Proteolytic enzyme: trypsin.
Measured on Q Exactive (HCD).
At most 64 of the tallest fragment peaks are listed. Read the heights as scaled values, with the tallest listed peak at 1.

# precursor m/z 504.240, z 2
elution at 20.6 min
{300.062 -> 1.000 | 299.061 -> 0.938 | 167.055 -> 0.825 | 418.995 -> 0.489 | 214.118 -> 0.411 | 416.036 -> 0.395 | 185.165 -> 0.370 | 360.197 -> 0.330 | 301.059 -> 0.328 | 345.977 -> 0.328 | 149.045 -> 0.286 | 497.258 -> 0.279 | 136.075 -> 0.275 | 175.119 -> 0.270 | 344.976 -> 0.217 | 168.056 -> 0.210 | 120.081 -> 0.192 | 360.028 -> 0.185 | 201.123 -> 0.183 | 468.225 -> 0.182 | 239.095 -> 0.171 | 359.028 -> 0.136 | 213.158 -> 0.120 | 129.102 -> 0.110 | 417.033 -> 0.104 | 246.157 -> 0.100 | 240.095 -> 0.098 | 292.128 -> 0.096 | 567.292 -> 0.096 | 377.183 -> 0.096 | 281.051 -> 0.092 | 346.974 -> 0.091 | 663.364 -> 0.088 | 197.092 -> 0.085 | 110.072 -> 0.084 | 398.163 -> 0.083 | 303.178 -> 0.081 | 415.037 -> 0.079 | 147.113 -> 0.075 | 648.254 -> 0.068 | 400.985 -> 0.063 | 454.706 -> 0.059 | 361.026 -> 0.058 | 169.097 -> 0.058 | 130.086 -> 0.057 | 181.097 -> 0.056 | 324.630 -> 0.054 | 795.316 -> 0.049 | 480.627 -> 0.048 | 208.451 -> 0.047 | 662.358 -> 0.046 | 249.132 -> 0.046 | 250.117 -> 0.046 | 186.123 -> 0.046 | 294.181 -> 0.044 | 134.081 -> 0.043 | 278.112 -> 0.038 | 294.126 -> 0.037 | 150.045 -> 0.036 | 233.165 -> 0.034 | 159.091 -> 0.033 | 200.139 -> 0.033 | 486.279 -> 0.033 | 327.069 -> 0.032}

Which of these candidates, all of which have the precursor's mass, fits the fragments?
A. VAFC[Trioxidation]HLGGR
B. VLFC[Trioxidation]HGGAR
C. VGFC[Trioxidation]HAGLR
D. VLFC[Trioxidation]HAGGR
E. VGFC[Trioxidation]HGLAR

Candidate B, VLFC[Trioxidation]HGGAR. Count the b and y ions that match: 2 for A, 12 for B, 2 for C, 10 for D and 3 for E.

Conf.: fairly confident, 90%
Ion assignments: 110.072 Imm-H; 120.081 Imm-F; 175.119 y1; 185.165 a2; 213.158 b2; 246.157 y2; 249.132 y5²⁺; 303.178 y3; 324.630 y6²⁺; 360.197 y4; 398.163 y7²⁺; 454.706 y8²⁺; 497.258 y5; 648.254 y6; 795.316 y7